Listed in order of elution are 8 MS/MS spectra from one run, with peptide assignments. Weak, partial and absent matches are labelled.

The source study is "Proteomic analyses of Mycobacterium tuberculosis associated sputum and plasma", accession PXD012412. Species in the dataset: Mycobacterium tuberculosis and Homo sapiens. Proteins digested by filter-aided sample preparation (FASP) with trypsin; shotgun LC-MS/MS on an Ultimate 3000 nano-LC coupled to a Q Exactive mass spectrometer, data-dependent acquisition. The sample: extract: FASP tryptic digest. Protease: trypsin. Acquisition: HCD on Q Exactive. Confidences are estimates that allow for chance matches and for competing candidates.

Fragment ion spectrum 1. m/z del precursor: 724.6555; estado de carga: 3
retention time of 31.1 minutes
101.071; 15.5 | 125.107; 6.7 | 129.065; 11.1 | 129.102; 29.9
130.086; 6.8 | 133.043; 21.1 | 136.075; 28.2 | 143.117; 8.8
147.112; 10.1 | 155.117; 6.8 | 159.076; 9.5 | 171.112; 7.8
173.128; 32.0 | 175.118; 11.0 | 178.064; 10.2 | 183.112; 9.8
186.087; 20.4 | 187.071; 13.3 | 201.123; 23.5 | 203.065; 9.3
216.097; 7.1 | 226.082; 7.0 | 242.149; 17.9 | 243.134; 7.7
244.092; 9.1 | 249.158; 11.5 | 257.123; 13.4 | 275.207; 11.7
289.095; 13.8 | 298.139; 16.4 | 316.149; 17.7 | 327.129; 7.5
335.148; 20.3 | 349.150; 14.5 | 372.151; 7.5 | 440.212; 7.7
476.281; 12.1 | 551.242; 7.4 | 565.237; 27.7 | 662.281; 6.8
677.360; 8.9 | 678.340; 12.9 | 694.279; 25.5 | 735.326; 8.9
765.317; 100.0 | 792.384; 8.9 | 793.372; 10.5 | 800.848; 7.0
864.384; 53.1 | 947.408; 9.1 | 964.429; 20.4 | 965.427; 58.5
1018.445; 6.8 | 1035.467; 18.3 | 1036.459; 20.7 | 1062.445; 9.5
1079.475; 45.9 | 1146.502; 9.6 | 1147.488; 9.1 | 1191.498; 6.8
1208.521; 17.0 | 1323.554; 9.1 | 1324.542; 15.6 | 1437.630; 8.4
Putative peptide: LSDAGQYLC(cam)QAGDDSN(deam)SNKK (65%); or LSDAGQYLC(cam)QAGDDSNSNKK via the M+1 peak (15%); or LSDAGQYLC(cam)Q(deam)AGDDSNSNKK (10%)
Ions assigned (top candidate): 147.112 [y_1], 275.207 [y_2], 476.281 [y_4], 678.340 [y_6], 793.372 [y_7], 1036.459 [y_10], 1324.542 [y_12], 1437.630 [y_13], 800.848 [y_14 2+], 201.123 [b_2], 316.149 [b_3], 735.326 [b_7], 129.102 [y_1-H2O], 130.086 [y_1-NH3], 947.408 [y_9-H2O], 1018.445 [y_10-H2O], 1146.502 [y_11-H2O], 1147.488 [y_11-NH3], 183.112 [b_2-H2O], 298.139 [b_3-H2O], 173.128 [a_2], 244.092 [int DAG], 257.123 [int AGQ], 349.150 [int GQY], 372.151 [int DAGQ], 101.071 [immonium Q], 133.043 [immonium C(cam)], 136.075 [immonium Y]

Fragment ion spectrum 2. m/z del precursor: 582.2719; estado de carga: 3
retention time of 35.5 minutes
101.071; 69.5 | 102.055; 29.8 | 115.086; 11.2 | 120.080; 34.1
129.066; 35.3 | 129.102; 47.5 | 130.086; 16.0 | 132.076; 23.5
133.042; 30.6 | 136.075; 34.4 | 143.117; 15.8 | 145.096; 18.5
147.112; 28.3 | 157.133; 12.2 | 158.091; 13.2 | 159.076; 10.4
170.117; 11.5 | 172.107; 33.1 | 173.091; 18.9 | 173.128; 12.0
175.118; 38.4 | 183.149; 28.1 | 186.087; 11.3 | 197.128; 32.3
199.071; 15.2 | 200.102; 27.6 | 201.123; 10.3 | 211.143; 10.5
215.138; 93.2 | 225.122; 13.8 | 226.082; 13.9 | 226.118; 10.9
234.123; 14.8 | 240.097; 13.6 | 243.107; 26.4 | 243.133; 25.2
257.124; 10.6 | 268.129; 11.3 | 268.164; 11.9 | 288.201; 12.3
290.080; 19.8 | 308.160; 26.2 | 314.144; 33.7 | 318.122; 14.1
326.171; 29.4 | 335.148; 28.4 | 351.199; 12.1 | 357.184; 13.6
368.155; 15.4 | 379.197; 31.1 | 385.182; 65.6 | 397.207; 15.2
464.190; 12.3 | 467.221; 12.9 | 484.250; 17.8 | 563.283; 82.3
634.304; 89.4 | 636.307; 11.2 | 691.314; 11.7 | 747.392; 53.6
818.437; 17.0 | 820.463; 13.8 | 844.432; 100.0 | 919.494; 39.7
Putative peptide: (cam)-AAGGAVC(cam)EQPLGLEC(cam)R (90%)
Modifications: carbamidomethylation on the N-terminus, carbamidomethylation on C7 and carbamidomethylation on C15; Theoretical neutral mass: 1743.8032 Da; Cleavages seen: 10 of 15
Ions assigned: 175.118 [y_1], 335.148 [y_2], 464.190 [y_3], 844.432 [y_7], 129.066 [b_1], 200.102 [b_2], 257.124 [b_3], 314.144 [b_4], 385.182 [b_5], 484.250 [b_6], 158.091 [y_1-NH3], 318.122 [y_2-NH3], 101.071 [a_1], 172.107 [a_2], 357.184 [a_5], 186.087 [int AGG], 268.164 [int PLG], 102.055 [immonium E], 133.042 [immonium C(cam)]

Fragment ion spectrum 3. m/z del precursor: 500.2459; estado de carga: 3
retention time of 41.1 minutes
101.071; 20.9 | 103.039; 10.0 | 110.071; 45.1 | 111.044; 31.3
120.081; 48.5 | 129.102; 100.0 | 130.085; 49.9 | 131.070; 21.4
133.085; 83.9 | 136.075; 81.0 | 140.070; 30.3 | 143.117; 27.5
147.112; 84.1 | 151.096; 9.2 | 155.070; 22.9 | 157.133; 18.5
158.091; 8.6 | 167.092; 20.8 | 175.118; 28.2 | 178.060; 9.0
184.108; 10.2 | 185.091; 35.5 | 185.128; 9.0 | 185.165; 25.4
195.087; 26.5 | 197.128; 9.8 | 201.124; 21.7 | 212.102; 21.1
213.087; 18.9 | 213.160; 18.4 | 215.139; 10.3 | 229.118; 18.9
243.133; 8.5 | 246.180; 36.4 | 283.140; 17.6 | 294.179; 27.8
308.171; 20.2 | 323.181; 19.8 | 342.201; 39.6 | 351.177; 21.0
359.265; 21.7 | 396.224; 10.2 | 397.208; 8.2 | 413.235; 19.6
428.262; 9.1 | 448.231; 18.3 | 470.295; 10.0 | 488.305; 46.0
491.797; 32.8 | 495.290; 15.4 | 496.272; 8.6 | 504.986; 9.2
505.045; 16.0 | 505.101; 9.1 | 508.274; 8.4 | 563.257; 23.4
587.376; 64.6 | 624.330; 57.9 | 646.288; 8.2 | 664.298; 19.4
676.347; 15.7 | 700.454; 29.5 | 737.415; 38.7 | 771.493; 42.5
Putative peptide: (carb)-LGHPDTLNQGEFK (80%)
Ions assigned: 147.112 [y_1], 294.179 [y_2], 351.177 [b_3], 448.231 [b_4], 563.257 [b_5], 664.298 [b_6], 130.085 [y_1-NH3], 646.288 [b_6-H2O], 129.102 [a_1], 323.181 [a_3], 101.071 [immonium Q], 110.071 [immonium H], 120.081 [immonium F]

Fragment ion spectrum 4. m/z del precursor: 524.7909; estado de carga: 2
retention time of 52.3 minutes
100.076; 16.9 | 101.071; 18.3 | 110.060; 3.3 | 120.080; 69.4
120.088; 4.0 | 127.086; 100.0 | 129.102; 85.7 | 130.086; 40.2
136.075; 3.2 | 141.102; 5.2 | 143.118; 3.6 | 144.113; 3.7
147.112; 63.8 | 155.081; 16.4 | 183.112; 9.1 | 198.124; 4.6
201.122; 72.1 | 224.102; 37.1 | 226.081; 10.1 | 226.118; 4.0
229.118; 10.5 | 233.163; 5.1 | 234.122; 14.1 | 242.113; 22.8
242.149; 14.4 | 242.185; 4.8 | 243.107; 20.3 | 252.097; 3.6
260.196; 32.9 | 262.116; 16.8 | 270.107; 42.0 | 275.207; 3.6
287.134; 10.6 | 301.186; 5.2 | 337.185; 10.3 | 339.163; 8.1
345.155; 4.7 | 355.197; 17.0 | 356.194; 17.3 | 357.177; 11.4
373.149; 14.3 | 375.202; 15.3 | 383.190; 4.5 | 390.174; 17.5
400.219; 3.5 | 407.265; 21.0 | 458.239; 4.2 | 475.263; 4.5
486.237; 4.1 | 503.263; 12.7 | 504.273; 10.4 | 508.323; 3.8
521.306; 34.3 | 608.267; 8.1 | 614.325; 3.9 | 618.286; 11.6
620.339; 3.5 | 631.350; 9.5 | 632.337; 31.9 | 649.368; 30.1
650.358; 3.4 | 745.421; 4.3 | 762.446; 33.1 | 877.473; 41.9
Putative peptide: (carb)-KDLQNFLK (85%)
Modifications: carbamylation on the N-terminus; Theoretical neutral mass: 1047.5713 Da; Cleavages seen: 7 of 7
Ions assigned: 147.112 [y_1], 260.196 [y_2], 407.265 [y_3], 521.306 [y_4], 649.368 [y_5], 762.446 [y_6], 877.473 [y_7], 287.134 [b_2], 400.219 [b_3], 129.102 [y_1-H2O], 130.086 [y_1-NH3], 242.185 [y_2-H2O], 632.337 [y_5-NH3], 745.421 [y_6-NH3], 270.107 [b_2-NH3], 383.190 [b_3-NH3], 144.113 [a_1], 201.122 [int DL-CO], 229.118 [int DL], 234.122 [int NF-CO], 242.149 [int LQ], 243.107 [int QN], 262.116 [int NF], 356.194 [int LQN], 357.177 [int DLQ], 375.202 [int NFL], 390.174 [int QNF], 503.263 [int LQNF], 101.071 [immonium Q], 120.080 [immonium F]

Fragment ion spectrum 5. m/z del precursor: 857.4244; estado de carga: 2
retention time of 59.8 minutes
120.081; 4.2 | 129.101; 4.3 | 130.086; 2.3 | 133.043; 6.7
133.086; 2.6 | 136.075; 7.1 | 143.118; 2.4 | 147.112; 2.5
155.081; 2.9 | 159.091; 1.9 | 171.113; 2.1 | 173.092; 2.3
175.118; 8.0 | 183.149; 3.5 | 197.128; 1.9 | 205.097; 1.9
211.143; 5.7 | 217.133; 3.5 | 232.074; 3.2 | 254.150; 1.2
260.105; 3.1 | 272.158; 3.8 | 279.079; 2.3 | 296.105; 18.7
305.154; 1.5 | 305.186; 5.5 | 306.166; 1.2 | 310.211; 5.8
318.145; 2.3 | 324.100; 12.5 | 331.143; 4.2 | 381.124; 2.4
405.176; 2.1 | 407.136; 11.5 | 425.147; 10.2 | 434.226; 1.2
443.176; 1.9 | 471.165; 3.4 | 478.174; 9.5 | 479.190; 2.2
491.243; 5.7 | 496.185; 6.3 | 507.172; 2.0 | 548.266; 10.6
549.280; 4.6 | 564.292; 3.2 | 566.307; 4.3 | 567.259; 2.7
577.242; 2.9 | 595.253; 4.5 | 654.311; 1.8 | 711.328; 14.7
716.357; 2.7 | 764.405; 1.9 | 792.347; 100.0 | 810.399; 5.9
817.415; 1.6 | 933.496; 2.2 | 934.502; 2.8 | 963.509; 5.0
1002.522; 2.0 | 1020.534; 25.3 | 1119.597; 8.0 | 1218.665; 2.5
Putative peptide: C(cam)YTAVVPLVYGGE(cam)TK (60%)
Ions assigned: 147.112 [y_1], 434.226 [y_3], 491.243 [y_4], 548.266 [y_5], 711.328 [y_6], 810.399 [y_7], 1020.534 [y_9], 1119.597 [y_10], 1218.665 [y_11], 324.100 [b_2], 425.147 [b_3], 496.185 [b_4], 595.253 [b_5], 129.101 [y_1-H2O], 130.086 [y_1-NH3], 1002.522 [y_9-H2O], 407.136 [b_3-H2O], 478.174 [b_4-H2O], 577.242 [b_5-H2O], 133.043 [a_1], 296.105 [a_2], 567.259 [a_5], 143.118 [int AV-CO], 155.081 [int TA-H2O], 171.113 [int AV], 173.092 [int TA], 183.149 [int PL-CO], 197.128 [int VP], 211.143 [int PL], 254.150 [int TAV-H2O], 272.158 [int TAV], 310.211 [int VPL], 136.075 [immonium Y]

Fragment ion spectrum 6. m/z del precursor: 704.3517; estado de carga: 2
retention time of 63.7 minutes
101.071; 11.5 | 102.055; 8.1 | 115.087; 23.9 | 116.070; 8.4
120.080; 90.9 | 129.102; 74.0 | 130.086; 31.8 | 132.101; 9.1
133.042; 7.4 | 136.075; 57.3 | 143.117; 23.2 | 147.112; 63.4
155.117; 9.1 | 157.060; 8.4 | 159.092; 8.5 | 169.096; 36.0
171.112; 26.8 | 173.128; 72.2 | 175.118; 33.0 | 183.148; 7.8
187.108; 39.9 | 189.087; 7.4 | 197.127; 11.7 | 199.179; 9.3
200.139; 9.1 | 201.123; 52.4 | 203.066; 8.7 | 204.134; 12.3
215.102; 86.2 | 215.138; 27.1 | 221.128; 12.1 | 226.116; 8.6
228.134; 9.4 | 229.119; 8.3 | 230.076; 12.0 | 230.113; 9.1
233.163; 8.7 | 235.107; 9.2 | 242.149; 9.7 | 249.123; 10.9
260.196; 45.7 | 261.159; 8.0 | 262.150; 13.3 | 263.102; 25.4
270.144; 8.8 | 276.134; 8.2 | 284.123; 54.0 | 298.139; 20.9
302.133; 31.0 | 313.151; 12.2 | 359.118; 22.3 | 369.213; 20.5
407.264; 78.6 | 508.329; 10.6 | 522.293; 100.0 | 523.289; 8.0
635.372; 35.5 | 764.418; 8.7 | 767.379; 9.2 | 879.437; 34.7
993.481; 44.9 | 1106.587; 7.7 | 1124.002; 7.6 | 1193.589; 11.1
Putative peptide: VDSLNDEIN(deam)FLK (99%)
Modifications: deamidation on N9; Theoretical neutral mass: 1406.6929 Da; Cleavages seen: 10 of 11
Ions assigned: 147.112 [y_1], 260.196 [y_2], 407.264 [y_3], 522.293 [y_4], 635.372 [y_5], 764.418 [y_6], 879.437 [y_7], 993.481 [y_8], 1106.587 [y_9], 1193.589 [y_10], 215.102 [b_2], 302.133 [b_3], 129.102 [y_1-H2O], 130.086 [y_1-NH3], 284.123 [b_3-H2O], 187.108 [a_2], 173.128 [int SL-CO], 200.139 [int LN-CO], 201.123 [int SL], 203.066 [int DS], 228.134 [int LN], 229.119 [int IN(deam)], 230.076 [int ND], 233.163 [int FL-CO], 235.107 [int N(deam)F-CO], 261.159 [int FL], 263.102 [int N(deam)F], 359.118 [int NDE], 102.055 [immonium E], 120.080 [immonium F]

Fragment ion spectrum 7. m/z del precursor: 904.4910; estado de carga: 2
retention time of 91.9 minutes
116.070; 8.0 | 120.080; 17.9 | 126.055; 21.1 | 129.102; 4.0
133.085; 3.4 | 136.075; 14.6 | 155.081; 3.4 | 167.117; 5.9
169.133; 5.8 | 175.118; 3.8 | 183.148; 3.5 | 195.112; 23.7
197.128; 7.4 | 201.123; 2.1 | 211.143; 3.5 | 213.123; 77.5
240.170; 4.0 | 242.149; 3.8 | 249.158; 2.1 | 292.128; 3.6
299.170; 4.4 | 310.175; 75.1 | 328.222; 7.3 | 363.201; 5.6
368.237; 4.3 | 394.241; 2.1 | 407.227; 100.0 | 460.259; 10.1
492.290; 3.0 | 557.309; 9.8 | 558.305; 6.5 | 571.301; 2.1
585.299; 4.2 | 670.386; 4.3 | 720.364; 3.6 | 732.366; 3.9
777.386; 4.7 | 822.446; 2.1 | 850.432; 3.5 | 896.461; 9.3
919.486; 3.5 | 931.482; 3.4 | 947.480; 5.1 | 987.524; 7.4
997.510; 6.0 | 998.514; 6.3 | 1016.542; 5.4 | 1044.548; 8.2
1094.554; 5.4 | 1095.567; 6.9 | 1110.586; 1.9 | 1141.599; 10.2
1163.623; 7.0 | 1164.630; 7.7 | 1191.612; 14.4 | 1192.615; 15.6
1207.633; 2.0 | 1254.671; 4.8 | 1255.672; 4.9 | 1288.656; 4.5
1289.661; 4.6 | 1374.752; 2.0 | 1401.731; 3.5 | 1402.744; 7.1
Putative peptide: IPPPPPAPYGPGIFPPPP (99%)
Modifications: none; Theoretical neutral mass: 1806.9709 Da; Cleavages seen: 9 of 17
Ions assigned: 116.070 [y_1], 213.123 [y_2], 310.175 [y_3], 407.227 [y_4], 211.143 [b_2], 670.386 [b_7], 987.524 [b_10], 1141.599 [b_12], 1254.671 [b_13], 195.112 [y_2-H2O], 183.148 [a_2], 155.081 [int GP], 363.201 [int PPPA], 557.309 [int PPPPPA], 585.299 [int PYGPGI], 120.080 [immonium F], 136.075 [immonium Y], 1255.672 [b_13 13C]

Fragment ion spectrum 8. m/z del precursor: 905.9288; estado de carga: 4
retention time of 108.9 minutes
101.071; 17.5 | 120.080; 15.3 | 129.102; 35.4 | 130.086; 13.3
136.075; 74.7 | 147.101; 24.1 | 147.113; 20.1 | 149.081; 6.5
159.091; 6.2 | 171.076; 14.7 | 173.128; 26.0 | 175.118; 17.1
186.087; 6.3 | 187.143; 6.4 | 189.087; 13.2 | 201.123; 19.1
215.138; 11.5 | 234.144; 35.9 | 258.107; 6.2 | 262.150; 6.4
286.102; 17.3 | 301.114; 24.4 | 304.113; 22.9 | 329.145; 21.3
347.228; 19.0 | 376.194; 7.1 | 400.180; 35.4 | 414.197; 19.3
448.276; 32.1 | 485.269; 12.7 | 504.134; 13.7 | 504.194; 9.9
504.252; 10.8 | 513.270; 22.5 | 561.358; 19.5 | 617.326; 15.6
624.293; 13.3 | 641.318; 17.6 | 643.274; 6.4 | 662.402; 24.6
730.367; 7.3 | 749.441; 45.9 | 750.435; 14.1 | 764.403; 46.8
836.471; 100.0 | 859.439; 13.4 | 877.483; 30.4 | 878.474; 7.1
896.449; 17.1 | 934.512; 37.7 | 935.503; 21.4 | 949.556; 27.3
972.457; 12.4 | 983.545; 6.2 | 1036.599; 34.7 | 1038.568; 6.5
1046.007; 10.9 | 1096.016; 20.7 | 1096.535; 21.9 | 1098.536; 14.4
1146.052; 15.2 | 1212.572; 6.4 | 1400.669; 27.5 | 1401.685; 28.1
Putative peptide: VDNALQSGNSQESVTEQDSKDSTYSLSSTLTLSK via the M+1 peak (55%); or VDNALQSGNSQESVTEQ(deam)DSKDSTYSLSSTLTLSK (25%)
Ions assigned (top candidate): 147.113 [y_1], 234.144 [y_2], 347.228 [y_3], 448.276 [y_4], 561.358 [y_5], 662.402 [y_6], 749.441 [y_7], 836.471 [y_8], 949.556 [y_9], 1036.599 [y_10], 859.439 [y_16 2+], 1096.016 [y_20 2+], 329.145 [b_3], 400.180 [b_4], 513.270 [b_5], 641.318 [b_6], 129.102 [y_1-H2O], 130.086 [y_1-NH3], 972.457 [y_18-NH3 2+], 624.293 [b_6-NH3], 485.269 [a_5], 171.076 [int ST-H2O], 173.128 [int VT-CO], 186.087 [int NA], 187.143 [int TL-CO], 189.087 [int ST], 201.123 [int VT], 215.138 [int TL], 258.107 [int QE], 286.102 [int DST-H2O], 301.114 [int DNA], 304.113 [int DST], 414.197 [int DNAL], 101.071 [immonium Q], 136.075 [immonium Y]